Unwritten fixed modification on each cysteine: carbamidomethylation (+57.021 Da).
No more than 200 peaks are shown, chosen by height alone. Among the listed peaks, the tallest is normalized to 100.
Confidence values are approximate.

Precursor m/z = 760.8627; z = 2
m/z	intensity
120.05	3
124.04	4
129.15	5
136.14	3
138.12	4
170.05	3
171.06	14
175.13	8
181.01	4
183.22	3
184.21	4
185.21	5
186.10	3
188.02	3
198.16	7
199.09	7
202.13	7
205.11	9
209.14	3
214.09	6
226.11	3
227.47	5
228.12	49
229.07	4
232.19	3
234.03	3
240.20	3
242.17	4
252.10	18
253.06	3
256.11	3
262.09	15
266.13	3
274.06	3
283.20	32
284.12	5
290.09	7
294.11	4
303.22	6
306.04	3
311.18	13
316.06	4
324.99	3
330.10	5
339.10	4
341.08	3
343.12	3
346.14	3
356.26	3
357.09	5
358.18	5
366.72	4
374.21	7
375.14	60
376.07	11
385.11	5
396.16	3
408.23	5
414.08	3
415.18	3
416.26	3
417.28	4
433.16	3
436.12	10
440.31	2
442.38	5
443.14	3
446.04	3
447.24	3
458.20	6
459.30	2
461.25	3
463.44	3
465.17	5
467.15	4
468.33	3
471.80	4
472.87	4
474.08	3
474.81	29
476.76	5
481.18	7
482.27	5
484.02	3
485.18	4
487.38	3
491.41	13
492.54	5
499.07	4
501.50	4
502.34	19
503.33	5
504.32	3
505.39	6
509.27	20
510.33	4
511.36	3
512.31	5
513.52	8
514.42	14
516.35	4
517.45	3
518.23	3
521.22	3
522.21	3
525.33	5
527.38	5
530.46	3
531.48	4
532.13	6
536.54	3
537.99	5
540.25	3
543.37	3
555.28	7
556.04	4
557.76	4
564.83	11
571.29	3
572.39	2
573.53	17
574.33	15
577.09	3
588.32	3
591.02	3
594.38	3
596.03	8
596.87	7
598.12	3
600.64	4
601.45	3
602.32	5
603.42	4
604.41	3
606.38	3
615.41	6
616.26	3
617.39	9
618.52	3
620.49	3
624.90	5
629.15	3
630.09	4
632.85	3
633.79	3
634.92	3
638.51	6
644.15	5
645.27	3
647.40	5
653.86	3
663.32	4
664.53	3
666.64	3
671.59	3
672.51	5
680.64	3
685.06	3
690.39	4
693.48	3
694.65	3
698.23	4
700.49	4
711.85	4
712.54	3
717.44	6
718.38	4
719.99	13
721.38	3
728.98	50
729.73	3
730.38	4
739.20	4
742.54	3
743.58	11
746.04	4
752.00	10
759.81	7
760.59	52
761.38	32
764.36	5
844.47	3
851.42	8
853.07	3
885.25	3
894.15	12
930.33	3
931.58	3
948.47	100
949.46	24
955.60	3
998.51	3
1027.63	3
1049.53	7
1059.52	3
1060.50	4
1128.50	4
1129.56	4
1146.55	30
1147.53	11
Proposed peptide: LGGM(+15.99)PTPSFDQAQR
Estimated confidence: near certain, 99%
Molecular formula: C64H101N19O22S
Bonds covered: 12 of 13
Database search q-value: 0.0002
Neutral mass: 1519.711 Da
Order not fixed by the main ion series: L1-G2
Peak annotations: F immonium at 120.05 | b2 at 171.06 | y1 at 175.13 | b3 at 228.12 | y2 at 303.22 | y3 at 374.21 | b4 at 375.14 | b4 iso1 at 376.07 | y8^2+ at 474.81 | y4 at 502.34 | y4 iso1 at 503.33 | b6-18 at 555.28 | y10-18^2+ at 564.83 | y5 at 617.39 | y5 iso1 at 618.52 | prec-18^2+ at 752.00 | y6 at 764.36 | y7 at 851.42 | y8 at 948.47 | y8 iso1 at 949.46 | y9 at 1049.53 | y10-18 at 1128.50 | y10 at 1146.55 | b11 at 1147.53

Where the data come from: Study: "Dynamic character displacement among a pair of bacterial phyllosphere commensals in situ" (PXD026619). The study covers Rhizobium sp. Leaf68 and Sphingomonas sp. Leaf257. Proteins were cut into peptides with trypsin. Acquisition: HCD on Orbitrap Fusion. Fragment m/z values are accurate only to about 0.5.